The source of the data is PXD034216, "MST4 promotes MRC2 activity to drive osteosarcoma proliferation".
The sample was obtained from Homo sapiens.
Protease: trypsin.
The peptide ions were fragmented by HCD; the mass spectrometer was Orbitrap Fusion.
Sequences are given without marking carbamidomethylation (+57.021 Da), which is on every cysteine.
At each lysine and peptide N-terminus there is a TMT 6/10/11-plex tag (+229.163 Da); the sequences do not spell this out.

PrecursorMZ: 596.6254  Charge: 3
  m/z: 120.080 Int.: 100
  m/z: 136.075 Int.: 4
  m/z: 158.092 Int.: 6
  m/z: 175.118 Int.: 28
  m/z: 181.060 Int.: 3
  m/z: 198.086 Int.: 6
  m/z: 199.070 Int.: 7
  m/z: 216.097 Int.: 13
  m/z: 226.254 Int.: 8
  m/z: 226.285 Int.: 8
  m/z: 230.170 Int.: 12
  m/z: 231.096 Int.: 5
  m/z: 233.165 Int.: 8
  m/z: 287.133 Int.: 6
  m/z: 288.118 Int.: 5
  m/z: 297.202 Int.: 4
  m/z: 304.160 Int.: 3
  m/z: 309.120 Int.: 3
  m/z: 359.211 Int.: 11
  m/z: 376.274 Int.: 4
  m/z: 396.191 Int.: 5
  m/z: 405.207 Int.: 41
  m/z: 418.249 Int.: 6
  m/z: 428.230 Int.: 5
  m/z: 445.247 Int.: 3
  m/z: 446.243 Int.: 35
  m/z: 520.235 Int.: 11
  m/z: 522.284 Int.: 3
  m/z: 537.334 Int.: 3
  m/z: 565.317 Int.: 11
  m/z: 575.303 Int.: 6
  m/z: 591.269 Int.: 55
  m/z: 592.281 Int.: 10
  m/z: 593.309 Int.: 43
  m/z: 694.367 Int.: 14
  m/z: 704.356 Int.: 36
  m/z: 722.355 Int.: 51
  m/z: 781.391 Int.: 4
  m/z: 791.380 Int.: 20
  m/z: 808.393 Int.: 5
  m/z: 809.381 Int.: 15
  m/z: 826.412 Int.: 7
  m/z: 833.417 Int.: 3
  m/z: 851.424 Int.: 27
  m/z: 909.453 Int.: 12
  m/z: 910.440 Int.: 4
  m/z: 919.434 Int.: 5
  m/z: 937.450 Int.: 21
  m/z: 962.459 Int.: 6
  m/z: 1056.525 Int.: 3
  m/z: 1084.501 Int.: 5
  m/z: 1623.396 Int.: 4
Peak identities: [(175.12, "y1"), (304.16, "y2"), (405.21, "y3"), (520.24, "y4"), (591.27, "y5"), (704.36, "y6"), (851.42, "y7"), (359.21, "b1"), (446.24, "b2"), (593.31, "b3"), (722.36, "b4"), (809.38, "b5"), (937.45, "b6"), (1084.50, "b7"), (158.09, "y1-NH3"), (287.13, "y2-NH3"), (833.42, "y7-H2O"), (962.46, "y8-NH3"), (428.23, "b2-H2O"), (575.30, "b3-H2O"), (791.38, "b5-H2O"), (919.43, "b6-H2O"), (418.25, "a2"), (565.32, "a3"), (781.39, "a5"), (909.45, "a6"), (198.09, "internal SQ-H2O"), (216.10, "internal SQ"), (231.10, "internal TE"), (288.12, "internal ADT"), (120.08, "Imm-F"), (230.17, "intact tag")]
Peptide call: ESFESQFLADTER
P(correct): 0.99
Modified residues: only the fixed ones; Error: -1.8 ppm; Cleavages seen: 12 of 12; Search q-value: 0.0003; Taxon: Homo sapiens; Observed mass: 1786.854 Da